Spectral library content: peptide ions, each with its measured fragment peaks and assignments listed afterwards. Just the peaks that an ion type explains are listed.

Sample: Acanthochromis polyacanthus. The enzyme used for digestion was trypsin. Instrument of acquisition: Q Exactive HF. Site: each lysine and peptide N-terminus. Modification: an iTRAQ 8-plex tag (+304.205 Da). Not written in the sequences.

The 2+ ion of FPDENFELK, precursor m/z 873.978
305.210 | 39 "cleaved tag";
342.131 | 3 "int PDE";
424.284 | 39 "a1";
451.319 | 47 "y1";
452.277 | 100 "b1";
456.172 | 5 "int PDEN";
564.400 | 19 "y2";
603.242 | 3 "int PDENF";
664.362 | 10 "b3";
693.443 | 7 "y3";
732.287 | 4 "int PDENFE";
793.397 | 3 "b4";
840.505 | 5 "y4";
864.986 | 5 "precursor-H2O++";
907.445 | 4 "b5";
954.554 | 4 "y5";
1083.599 | 6 "y6";
1183.548 | 5 "b7";
1295.676 | 28 "y8"
Chance of being right: 99%

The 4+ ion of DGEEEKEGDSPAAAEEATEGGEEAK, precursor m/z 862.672
102.055 | 52 "E immonium";
240.134 | 11 "int PAA";
244.092 | 9 "int EGG";
305.210 | 30 "cleaved tag";
312.118 | 9 "int AEE-H2O";
330.129 | 19 "int AEE";
420.237 | 41 "b1";
440.215 | 9 "int PAAAE";
451.315 | 100 "y1";
522.352 | 71 "y2";
633.384 | 13 "y3-H2O";
651.395 | 44 "y3";
780.438 | 13 "y4";
799.395 | 13 "b9++";
837.463 | 36 "y5";
842.904 | 11 "b10++";
894.480 | 87 "y6";
926.945 | 14 "b12++";
962.478 | 26 "b13++";
997.986 | 9 "b14++";
1005.510 | 9 "y7-H2O";
1023.521 | 21 "y7";
1062.511 | 21 "b15++";
1124.568 | 16 "y8";
1127.030 | 10 "b16++"
Chance of being right: 99%

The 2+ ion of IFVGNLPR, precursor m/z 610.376
112.087 | 9 "R-NH3 immonium";
158.092 | 10 "y1-NH3";
175.118 | 23 "y1";
255.146 | 81 "y2-NH3";
272.171 | 50 "y2";
305.211 | 33 "cleaved tag";
390.299 | 21 "a1";
418.294 | 86 "b1";
556.320 | 34 "y5";
565.360 | 23 "b2";
655.386 | 33 "y6";
802.457 | 100 "y7";
835.487 | 23 "b5"
Chance of being right: 99%

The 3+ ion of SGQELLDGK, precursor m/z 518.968
101.071 | 8 "Q immonium";
102.055 | 29 "E immonium";
305.210 | 32 "cleaved tag";
392.241 | 21 "b1";
449.265 | 14 "b2";
451.316 | 52 "y1";
508.337 | 56 "y2";
577.323 | 35 "b3";
623.363 | 53 "y3";
678.371 | 15 "a4";
706.365 | 100 "b4";
736.444 | 16 "y4";
791.451 | 6 "a5";
819.448 | 35 "b5"
Chance of being right: 99%

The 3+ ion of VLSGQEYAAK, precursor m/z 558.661
101.071 | 3 "Q immonium";
102.056 | 18 "E immonium";
136.076 | 100 "Y immonium";
186.087 | 4 "int GQ";
207.112 | 4 "int YA-CO";
235.107 | 3 "int YA";
258.108 | 2 "int QE";
273.120 | 3 "int SGQ";
305.211 | 15 "cleaved tag";
376.286 | 3 "a1";
404.280 | 42 "b1";
451.318 | 30 "y1";
517.363 | 17 "b2";
522.354 | 29 "y2";
593.388 | 11 "y3";
604.389 | 10 "b3";
661.410 | 2 "b4";
756.464 | 3 "y4";
789.469 | 12 "b5";
890.517 | 3 "a6";
918.516 | 26 "b6"
Chance of being right: 99%